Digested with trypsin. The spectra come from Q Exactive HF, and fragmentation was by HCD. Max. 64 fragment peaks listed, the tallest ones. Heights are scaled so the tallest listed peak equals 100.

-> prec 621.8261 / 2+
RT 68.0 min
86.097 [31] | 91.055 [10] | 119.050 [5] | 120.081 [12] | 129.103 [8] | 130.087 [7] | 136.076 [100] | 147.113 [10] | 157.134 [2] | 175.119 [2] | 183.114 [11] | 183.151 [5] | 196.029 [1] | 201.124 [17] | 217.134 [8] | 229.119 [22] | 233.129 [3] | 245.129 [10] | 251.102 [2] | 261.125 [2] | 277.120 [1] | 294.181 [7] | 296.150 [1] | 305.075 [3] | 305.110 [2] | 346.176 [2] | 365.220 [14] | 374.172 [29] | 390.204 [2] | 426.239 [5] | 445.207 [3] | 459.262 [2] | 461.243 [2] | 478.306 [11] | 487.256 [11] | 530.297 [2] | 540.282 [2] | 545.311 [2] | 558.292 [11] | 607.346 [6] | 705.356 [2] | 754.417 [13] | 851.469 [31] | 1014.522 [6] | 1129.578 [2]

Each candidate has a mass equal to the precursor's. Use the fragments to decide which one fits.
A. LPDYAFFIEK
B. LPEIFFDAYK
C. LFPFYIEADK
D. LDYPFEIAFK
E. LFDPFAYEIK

LDYPFEIAFK, option D.

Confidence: secure
Fragment assignments:
| m/z | ion |
|---|---|
| 86.097 | imm(L/I) |
| 120.081 | imm(F) |
| 129.103 | y1-H2O |
| 130.087 | y1-NH3 |
| 136.076 | imm(Y) |
| 147.113 | y1 |
| 201.124 | a2 |
| 217.134 | internal PF-CO |
| 229.119 | b2 |
| 233.129 | internal YP-CO |
| 245.129 | internal PF |
| 261.125 | internal YP |
| 277.120 | internal FE |
| 294.181 | y2 |
| 365.220 | y3 |
| 374.172 | b3-H2O |
| 390.204 | internal FEI |
| 426.239 | y7++ |
| 461.243 | internal FEIA |
| 478.306 | y4 |
| 487.256 | internal PFEI |
| 558.292 | internal PFEIA |
| 607.346 | y5 |
| 754.417 | y6 |
| 851.469 | y7 |